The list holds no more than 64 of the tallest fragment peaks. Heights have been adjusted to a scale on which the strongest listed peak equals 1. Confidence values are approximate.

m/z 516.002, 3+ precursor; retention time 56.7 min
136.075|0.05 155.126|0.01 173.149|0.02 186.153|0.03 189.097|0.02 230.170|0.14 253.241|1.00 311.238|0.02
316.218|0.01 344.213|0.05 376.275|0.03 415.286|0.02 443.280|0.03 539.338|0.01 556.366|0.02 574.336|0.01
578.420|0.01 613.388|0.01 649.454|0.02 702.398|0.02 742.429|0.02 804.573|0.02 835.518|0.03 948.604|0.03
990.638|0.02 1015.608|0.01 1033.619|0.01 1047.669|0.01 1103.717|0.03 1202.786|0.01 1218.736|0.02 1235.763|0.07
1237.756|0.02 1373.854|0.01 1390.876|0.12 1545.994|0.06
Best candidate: (+229.16)-NVLGEAK(+229.16)K(+229.16) 0.90
PTMs: a TMT 6/10/11-plex tag on the N-terminus, a TMT 6/10/11-plex tag on K7 and a TMT 6/10/11-plex tag on K8 | Protein match: Immunoglobulin G-binding protein A (spa, P38507) | Measured neutral mass: 1544.984 Da | Cleavage: one end was not made by the enzyme | Order not shown by the fragments: A6-K7
Peaks accounted for: tag ion 230.17; a1 316.22; b1 344.21; y1 376.28; a2 415.29; b2 443.28; b3-NH3 539.34; b3 556.37; b4 613.39; b5 742.43; y3 804.57; y5 990.64; y6 1103.72; y7 1202.79; prec 1545.99

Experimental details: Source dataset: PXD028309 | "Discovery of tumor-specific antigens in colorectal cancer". In terms of species, the sample is from Homo sapiens. The study searches for MHC class I-presented tumor-specific antigens in colorectal cancer using a proteogenomic approach with personalized RNA-seq databases. Immunopeptidomes were profiled from colorectal cancer cell lines (four TMT-multiplexed technical replicates per line) and from patient tumors with matched normal adjacent tissue multiplexed in one run per patient. Conditions of this sample: material: colon tissue (tumor and matched normal adjacent tissue); clinical group: colorectal cancer patient; extract: MHC class I immunoprecipitation (W6/32); tmt channels: normal adjacent tissue (126) and tumor (127N). The digest was prepared with trypsin. Instrument | Orbitrap Exploris 480.